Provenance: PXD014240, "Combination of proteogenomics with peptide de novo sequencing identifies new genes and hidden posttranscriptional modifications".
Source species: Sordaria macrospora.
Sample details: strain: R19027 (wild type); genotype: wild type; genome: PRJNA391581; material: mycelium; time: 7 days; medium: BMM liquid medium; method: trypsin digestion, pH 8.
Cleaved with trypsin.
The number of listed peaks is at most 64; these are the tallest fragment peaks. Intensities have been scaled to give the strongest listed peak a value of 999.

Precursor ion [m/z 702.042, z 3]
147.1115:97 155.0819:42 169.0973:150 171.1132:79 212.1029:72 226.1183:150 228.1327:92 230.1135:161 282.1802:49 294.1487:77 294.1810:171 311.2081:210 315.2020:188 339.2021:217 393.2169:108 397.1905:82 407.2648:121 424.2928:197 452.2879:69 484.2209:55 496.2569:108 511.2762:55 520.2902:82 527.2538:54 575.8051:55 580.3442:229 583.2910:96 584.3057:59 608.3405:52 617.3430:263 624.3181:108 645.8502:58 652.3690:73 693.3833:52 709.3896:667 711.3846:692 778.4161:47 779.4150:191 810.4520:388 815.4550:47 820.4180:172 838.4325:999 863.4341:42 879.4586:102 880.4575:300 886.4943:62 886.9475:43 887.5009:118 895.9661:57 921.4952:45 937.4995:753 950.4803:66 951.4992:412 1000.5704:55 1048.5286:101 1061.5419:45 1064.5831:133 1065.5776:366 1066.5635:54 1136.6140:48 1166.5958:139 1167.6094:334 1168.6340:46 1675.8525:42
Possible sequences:
#1 KVSPPAMVQTQVEGGSTLFK, 99%
Modifications: none | Formula: C93H154N24O29S | Monoisotopic mass: 2103.1034 Da | Explained intensity: 65% | Backbone bonds with an ion: 13 of 19 | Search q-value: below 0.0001 | From protein: asparagine--tRNA ligase (SMACR_02218, A0A8S8ZUV0) | Precursor neutral mass: 2103.104 Da | Order taken from the database: K1-S3, P4-A6, G15-T17
Peak assignments: 147.1115 y1 | 169.0973 int(PA) | 212.1029 int(QT-H2O) | 228.1327 int(VQ) | 230.1135 int(QT) | 294.1810 y2 | 315.2020 b3 | 397.1905 int(PPAM) | 407.2648 y3 | 496.2569 int(PPAMV) | 511.2762 b10-H2O^2 | 520.2902 b10^2 | 575.8051 b11-NH3^2 | 580.3442 b6 | 584.3057 b11^2 | 624.3181 int(PPAMVQ) | 652.3690 y6 | 693.3833 b7-H2O | 709.3896 y7 | 711.3846 b7 | 810.4520 b8 | 820.4180 y8-H2O | 838.4325 y8 | 886.9475 y17-NH3^2 | 921.4952 b9-NH3 | 937.4995 y9 | 1048.5286 y10-NH3 | 1065.5776 y10 | 1166.5958 y11 | 1167.6094 b11 | 1675.8525 y16-NH3
Probable second peptide in the scan: IGPALATGNTIVM[Oxidation]K (2+), giving 171.1132 b2 | 294.1487 y2 | 339.2021 b4 | 393.2169 y3 | 452.2879 b5 | 778.4161 y7 | 879.4586 y8